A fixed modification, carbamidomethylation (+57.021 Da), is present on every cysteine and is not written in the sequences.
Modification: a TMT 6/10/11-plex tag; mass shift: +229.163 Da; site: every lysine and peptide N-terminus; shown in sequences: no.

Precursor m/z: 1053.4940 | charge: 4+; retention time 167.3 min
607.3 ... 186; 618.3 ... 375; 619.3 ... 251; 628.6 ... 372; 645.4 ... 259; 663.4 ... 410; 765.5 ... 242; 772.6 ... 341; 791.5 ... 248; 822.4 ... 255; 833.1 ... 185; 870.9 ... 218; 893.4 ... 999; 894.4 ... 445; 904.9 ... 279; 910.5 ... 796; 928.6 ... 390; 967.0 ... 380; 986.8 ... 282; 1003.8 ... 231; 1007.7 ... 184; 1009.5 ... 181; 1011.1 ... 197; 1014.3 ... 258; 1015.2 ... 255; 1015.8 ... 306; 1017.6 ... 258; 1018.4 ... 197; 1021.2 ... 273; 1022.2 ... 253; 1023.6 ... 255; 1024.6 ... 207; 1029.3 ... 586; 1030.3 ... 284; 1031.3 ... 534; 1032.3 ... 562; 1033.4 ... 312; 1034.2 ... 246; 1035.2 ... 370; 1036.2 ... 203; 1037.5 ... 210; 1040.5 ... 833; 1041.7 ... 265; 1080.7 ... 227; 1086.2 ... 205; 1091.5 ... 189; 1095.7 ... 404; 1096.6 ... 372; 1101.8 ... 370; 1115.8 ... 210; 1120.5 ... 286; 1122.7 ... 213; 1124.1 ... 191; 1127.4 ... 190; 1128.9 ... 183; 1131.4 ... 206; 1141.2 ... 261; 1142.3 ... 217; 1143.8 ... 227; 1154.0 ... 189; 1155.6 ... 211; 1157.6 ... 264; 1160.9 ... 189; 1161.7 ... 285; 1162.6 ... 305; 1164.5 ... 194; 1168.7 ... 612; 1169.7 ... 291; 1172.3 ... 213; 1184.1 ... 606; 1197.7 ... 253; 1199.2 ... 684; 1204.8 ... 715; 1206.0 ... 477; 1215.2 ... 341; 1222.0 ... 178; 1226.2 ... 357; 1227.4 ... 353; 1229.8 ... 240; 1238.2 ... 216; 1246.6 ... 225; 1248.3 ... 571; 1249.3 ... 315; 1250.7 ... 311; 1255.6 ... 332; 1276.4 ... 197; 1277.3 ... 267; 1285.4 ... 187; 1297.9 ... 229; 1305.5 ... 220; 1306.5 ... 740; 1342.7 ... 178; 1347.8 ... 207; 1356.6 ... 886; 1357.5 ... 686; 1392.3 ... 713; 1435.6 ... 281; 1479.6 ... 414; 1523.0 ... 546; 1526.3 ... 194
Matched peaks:
| m/z | ion |
|---|---|
| 893.4 | b6 |
| 1356.6 | y21^2 |
| 1040.5 | b7 |
| 1204.8 | y18^2 |
| 1168.7 | b8 |
| 1248.3 | y19^2 |
| 894.4 | b6 13C |
| 663.4 | y4 |
| 1095.7 | y16^2 |
| 928.6 | y6 |
| 618.3 | b3 |
| 1255.6 | b9 |
| 1162.6 | y8 |
| 1169.7 | b8 13C |
| 1435.6 | y23^2 |
| 1041.7 | b7 13C |
| 645.4 | y4-H2O |
| 822.4 | b5 |
| 791.5 | y5 |
| 1305.5 | y20^2 |
| 1091.5 | y7 |
| 1342.7 | b10 |
Candidate: SWDFGAFQSSSATDSSMEEIFQHLMAYHQEASK
ID confidence: firm
Precursor mass error: +0.4 ppm
Intensity explained: 28%
Bond coverage: 17 of 32
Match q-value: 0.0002
Source protein: Interferon-induced GTP-binding protein Mx1 (MX1, P20591)
Observed mass: 4209.947 Da

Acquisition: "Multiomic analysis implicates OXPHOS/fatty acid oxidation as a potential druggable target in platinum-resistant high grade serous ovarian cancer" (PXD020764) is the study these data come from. The biological source of the sample is Homo sapiens. Peptides were produced with trypsin as the protease. Setup: Orbitrap Fusion, CID. The fragment scans are low resolution (about ±0.5 m/z).